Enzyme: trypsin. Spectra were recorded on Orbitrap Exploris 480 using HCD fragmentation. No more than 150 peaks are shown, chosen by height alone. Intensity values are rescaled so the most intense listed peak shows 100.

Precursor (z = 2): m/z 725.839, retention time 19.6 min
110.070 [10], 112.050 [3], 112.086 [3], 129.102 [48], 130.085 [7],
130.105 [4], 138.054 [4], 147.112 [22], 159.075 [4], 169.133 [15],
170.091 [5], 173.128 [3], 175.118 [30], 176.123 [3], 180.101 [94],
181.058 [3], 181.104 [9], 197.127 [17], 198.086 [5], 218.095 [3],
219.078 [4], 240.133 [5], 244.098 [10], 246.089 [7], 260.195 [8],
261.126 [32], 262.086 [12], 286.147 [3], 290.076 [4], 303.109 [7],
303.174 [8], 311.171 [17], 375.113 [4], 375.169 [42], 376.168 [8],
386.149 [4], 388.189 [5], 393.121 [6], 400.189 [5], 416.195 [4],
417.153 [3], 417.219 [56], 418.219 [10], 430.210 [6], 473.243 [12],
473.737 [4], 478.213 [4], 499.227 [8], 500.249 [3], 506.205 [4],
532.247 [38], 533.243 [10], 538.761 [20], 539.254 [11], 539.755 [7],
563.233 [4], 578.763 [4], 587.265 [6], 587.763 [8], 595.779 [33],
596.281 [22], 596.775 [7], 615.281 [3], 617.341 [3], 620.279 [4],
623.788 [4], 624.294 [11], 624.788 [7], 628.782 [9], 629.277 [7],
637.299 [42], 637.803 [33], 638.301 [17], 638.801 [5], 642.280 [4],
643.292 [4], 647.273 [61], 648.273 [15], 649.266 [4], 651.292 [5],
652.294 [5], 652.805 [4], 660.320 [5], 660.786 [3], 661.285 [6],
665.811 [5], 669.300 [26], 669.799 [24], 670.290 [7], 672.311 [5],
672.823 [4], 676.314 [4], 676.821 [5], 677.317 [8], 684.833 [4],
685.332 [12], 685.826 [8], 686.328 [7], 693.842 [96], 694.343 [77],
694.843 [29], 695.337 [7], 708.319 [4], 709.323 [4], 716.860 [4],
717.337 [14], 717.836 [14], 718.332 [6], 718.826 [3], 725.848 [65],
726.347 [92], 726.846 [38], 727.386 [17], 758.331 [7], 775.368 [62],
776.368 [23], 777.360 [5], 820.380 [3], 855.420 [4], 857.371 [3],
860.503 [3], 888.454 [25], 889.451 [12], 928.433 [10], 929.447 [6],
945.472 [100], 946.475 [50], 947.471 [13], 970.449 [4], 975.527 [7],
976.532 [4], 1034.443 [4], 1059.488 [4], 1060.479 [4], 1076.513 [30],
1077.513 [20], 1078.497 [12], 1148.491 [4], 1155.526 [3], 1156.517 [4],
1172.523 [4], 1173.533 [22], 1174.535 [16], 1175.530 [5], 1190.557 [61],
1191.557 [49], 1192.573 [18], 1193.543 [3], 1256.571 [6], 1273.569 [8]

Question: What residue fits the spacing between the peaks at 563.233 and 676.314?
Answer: Difference 113.081, in line with leucine or isoleucine (L/I) (residue mass 113.084).

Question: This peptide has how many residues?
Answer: Residues: 12.

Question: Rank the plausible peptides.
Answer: IM(ox)NMGLKDDNQR
Est. probability: 99%

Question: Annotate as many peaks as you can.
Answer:
112.09 → R-NH3 immonium
175.12 → y1
176.12 → y1 iso1
197.13 → b2-CH4SO
218.10 → internal-NM-CO
246.09 → internal-NM
261.13 → b2
262.09 → internal-M(ox)N
286.15 → y2-NH3
303.11 → internal-NMG
303.17 → y2
311.17 → b3-CH4SO
375.17 → b3
388.19 → y6^2
400.19 → y3-NH3
416.20 → internal-NMGL
417.22 → y3
418.22 → y3 iso1
473.24 → y8^2
478.21 → a4
506.21 → b4
532.25 → y4
538.76 → y9^2
563.23 → b5
587.27 → y10-NH3^2
587.76 → y10-NH3^2 iso1
595.78 → y10^2
596.28 → y10^2 iso1
637.30 → y11-CH4SO^2
637.80 → y11-CH4SO^2 iso1
638.30 → y11-CH4SO^2 iso2
638.80 → y11-CH4SO^2 iso3
647.27 → y5
648.27 → y5 iso1
660.79 → y11-NH3^2
669.30 → y11^2
669.80 → y11^2 iso1
676.31 → b6
693.84 → precursor-CH4SO^2
694.34 → precursor-CH4SO^2 iso1
694.84 → precursor-CH4SO^2 iso2
775.37 → y6
776.37 → y6 iso1
888.45 → y7
889.45 → y7 iso1
945.47 → y8
946.48 → y8 iso1
947.47 → y8 iso2
1059.49 → y9-NH3
1076.51 → y9
1077.51 → y9 iso1
1173.53 → y10-NH3
1174.54 → y10-NH3 iso1
1175.53 → y10-NH3 iso2
1190.56 → y10
1191.56 → y10 iso1

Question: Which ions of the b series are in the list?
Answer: b2, b3, b4, b5 and b6.

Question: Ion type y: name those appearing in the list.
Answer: y1, y2, y3, y4, y5, y6, y7, y8, y9, y10 and y11.

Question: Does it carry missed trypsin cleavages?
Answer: 1 missed: after K7.